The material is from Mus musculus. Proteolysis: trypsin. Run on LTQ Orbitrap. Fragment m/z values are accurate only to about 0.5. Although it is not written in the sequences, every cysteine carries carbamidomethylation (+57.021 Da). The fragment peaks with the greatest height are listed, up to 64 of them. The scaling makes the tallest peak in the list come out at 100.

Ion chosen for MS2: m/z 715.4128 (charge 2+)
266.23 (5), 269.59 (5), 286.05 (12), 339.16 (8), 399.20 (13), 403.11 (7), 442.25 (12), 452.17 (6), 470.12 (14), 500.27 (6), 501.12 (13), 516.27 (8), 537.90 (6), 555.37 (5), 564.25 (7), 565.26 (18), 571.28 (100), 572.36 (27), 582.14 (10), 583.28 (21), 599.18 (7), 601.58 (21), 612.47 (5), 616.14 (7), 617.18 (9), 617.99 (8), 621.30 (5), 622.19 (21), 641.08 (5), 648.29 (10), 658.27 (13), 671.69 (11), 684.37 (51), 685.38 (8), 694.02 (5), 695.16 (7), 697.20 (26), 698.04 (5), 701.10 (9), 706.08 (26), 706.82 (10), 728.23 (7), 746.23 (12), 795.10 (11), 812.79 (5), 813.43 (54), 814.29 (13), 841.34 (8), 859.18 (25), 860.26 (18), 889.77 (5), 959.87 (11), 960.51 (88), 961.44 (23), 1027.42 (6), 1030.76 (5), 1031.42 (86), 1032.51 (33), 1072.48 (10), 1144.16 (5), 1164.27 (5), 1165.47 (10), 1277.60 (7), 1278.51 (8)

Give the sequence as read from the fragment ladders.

Neutral mass 1428.811 Da (precursor m/z 715.4128, 2+).

y series, C-terminal end first, starting from the mass of water plus a proton (19.018):
y2 266.23: +247.21 = tentatively C(+57.02) + S, order unknown
y3 403.11: +136.88 = H
y5 571.28: +168.17 = tentatively A + P, order unknown
y6 684.37: +113.09 = L/I
y7 813.43: +129.06 = E
y8 960.51: +147.08 = F
y9 1031.42: +70.91 = A
Remaining mass between the last y ion and MH+: 398.40 = an unassigned stretch

The b ladder begins at 1.007 (a proton) and is read from the N-terminus:
b? 286.05: +285.04 = tentatively E + R, or V + W, order unknown
b? 399.20: +113.15 = L/I
b? 470.12: +70.92 = A
b? 617.18: +147.06 = F
b? 746.23: +129.05 = E
b? 1027.42: +281.19 = an unassigned stretch
b? 1277.60: +250.18 = tentatively H + L/I, or S + Y, order unknown
Delta mass, final b ion to full peptide (MH+ minus water): 134.21 = an unassigned stretch

Across the two ladders, b 1277.60 to the complement of y 266.23: 113.00 = L/I

So far the sequence reads <gap 285.04>LAFEL<gap 168.17>HL<gap 134.21>, with masses in place of the unread parts. Any L could be I.

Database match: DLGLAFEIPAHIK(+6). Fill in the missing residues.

- DLG: calculated 285.132, observed 285.04
- PA: calculated 168.090, observed 168.17
- K(+6): calculated 134.115, observed 134.21
Calculated mass 1428.807 Da; observed 1428.811 Da.

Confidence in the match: 99%
Peaks accounted for: 266.23 -> y2, 286.05 -> b3, 399.20 -> b4, 403.11 -> y3, 442.25 -> a5, 452.17 -> b5-H2O, 470.12 -> b5, 516.27 -> y9++, 571.28 -> y5, 572.36 -> y5 iso1, 599.18 -> b6-H2O, 601.58 -> y11++, 617.18 -> b6, 658.27 -> y12++, 684.37 -> y6, 685.38 -> y6 iso1, 728.23 -> b7-H2O, 746.23 -> b7, 813.43 -> y7, 814.29 -> y7 iso1, 841.34 -> b8-H2O, 960.51 -> y8, 961.44 -> y8 iso1, 1027.42 -> b10, 1031.42 -> y9, 1032.51 -> y9 iso1, 1277.60 -> b12